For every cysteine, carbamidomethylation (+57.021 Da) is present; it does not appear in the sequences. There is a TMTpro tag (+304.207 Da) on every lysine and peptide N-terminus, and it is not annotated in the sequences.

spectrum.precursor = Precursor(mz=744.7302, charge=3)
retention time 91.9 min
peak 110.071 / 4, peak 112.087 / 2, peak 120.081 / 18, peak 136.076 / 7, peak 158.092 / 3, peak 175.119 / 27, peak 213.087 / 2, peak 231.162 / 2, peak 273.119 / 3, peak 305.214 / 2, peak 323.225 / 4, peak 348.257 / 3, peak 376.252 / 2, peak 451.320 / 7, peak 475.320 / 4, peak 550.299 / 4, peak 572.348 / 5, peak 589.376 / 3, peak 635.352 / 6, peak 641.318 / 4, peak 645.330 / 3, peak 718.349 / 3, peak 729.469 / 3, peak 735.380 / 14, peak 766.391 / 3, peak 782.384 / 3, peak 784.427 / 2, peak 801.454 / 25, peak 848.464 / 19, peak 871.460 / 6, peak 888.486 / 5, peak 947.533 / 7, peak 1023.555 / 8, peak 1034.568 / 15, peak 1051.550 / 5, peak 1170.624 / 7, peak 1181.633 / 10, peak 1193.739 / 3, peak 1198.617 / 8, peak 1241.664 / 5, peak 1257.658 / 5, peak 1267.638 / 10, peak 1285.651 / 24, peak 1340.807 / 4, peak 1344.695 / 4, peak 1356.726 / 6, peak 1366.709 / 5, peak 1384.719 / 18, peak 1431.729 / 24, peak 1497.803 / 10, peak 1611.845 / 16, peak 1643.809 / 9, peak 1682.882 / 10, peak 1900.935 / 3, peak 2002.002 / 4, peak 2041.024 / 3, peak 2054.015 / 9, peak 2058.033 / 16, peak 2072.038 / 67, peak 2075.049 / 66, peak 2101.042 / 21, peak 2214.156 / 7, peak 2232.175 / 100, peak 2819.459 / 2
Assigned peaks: 175.12 (y1 +R) | 550.30 (y4 +FLD) | 735.38 (y6 +NA) | 848.46 (y7 +L) | 947.53 (y8 +V) | 1034.57 (y9 +S) | 1181.63 (y10 +F) | 1344.70 (y11 +Y) | 1431.73 (y12 +S) | 1643.81 (y14 +PD) | 231.16 (b1++ +R) | 589.38 (b2 +Q) | 801.45 (b4 +PD) | 888.49 (b5 +S) | 1051.55 (b6 +Y) | 1198.62 (b7 +F) | 1285.65 (b8 +S) | 1384.72 (b9 +V) | 1497.80 (b10 +L) | 1611.85 (b11 +N) | 1682.88 (b12 +A) | 158.09 (y1-NH3) | 273.12 (y2-NH3) | 718.35 (y6-NH3) | 572.35 (b2-NH3) | 784.43 (b4-NH3) | 871.46 (b5-NH3) | 1267.64 (b8-H2O) | 1366.71 (b9-H2O) | 2041.02 (b15-NH3) | 1023.56 (a6) | 1170.62 (a7) | 1257.66 (a8) | 1356.73 (a9) | 2232.18 (precursor) | 213.09 (internal PD) | 112.09 (imm R-NH3) | 120.08 (imm F) | 136.08 (imm Y) | 305.21 (intact tag)
Top hit: RQPDSYFSVLNAFLDR
Chance of being right: 99%
Modifications: only the fixed ones
Molecular formula: C95[13C]7H155N25[15N]2O29
Monoisotopic mass: 2231.1660 Da
Precursor error: +1.3 ppm
Matched intensity: 64%
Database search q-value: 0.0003
Protein: Cysteine protease ATG4B (Atg4b, A0A0G2QC33)
Protein's organism: Rattus norvegicus
Observed mass: 2231.169 Da
Stretches of unproven order: P3-D4, F13-D15

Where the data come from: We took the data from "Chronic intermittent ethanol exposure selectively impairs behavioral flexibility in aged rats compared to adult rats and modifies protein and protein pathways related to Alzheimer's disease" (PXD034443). Sample source (organism): Rattus norvegicus. Experimental condition: material: hippocampus; time: aged (70 weeks old at start); tmt mix: ethanol gavage and water gavage rats; fraction: 13. Proteolysis: trypsin. Data acquired on Q Exactive HF.